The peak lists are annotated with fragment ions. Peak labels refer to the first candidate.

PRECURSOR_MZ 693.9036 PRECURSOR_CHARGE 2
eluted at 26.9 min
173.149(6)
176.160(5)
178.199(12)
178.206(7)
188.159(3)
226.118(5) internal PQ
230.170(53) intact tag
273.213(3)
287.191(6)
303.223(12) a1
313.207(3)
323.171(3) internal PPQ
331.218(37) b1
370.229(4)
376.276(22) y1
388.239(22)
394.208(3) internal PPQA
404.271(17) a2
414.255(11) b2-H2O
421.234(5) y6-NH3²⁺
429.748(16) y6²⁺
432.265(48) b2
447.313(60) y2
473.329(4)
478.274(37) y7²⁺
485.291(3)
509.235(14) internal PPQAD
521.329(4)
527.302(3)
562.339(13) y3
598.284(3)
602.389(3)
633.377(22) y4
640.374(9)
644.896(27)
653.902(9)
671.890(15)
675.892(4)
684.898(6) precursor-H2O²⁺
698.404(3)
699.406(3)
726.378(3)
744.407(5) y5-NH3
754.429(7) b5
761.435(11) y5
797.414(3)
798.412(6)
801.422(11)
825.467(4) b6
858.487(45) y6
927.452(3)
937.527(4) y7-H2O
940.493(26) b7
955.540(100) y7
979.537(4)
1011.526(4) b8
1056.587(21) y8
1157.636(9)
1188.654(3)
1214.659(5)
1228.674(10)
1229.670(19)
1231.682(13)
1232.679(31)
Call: (tmt)-TTPPQADAK(tmt)
Match probability: 99%
Error: +0.4 ppm | Cleavages seen: 8 of 8 | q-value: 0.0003 | Precursor neutral mass: 1385.793 Da

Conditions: Taxonomy: Mus musculus. Recorded for this sample: run type: fraction series; material: liver; genotype: Hlcs floxed; time: 24 h fasted; tmt mix: eGFP-injected control and iCre-injected Hlcs liver knockout; fraction: 16. Protease used: trypsin. The mass spectrometer used was Orbitrap Fusion Lumos, with HCD as the fragmentation method.